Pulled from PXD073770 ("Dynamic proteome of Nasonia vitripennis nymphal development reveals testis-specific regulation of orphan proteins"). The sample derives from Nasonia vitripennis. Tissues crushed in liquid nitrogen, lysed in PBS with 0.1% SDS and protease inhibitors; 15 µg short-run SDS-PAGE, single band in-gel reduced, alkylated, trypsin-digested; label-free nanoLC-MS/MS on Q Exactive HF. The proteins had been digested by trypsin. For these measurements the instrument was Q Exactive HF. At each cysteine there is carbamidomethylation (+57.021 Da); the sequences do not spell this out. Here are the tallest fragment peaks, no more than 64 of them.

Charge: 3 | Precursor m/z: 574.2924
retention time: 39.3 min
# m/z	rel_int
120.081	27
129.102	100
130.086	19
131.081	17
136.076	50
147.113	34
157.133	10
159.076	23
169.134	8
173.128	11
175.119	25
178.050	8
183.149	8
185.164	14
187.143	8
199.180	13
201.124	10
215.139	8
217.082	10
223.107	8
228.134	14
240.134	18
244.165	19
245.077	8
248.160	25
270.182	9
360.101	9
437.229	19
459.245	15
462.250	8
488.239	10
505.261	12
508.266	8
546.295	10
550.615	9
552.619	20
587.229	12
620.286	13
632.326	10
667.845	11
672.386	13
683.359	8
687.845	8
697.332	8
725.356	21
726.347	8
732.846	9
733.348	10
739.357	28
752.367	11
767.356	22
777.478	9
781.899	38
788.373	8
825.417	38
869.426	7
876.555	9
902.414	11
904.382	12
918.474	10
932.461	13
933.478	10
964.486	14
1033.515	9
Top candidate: ASLDRPWKFDQETK, 0.99
Elemental formula: C77H117N21O24 | Calculated mass: 1719.8580 Da | Mass error: -1.5 ppm | Intensity explained: 45% | Backbone bonds with an ion: 9 of 13 | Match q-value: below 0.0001 | Source protein: Arrestin C-terminal-like domain-containing protein (100115091, A0A7M7H7V9) | Precursor neutral mass: 1719.855 Da | Stretches of unproven order: R5-K8, Q11-E12
Annotated peaks: 120.081 (immonium F) | 129.102 (y1-18) | 130.086 (y1-17) | 131.081 (a2) | 147.113 (y1) | 159.076 (b2) | 244.165 (a3) | 248.160 (y2) | 462.250 (WKF internal) | 488.239 (y4-17) | 505.261 (y4) | 550.615 (y13(3+)) | 620.286 (y5) | 667.845 (y10(2+)) | 725.356 (y11(2+)) | 767.356 (y6) | 781.899 (y12(2+)) | 825.417 (y13(2+))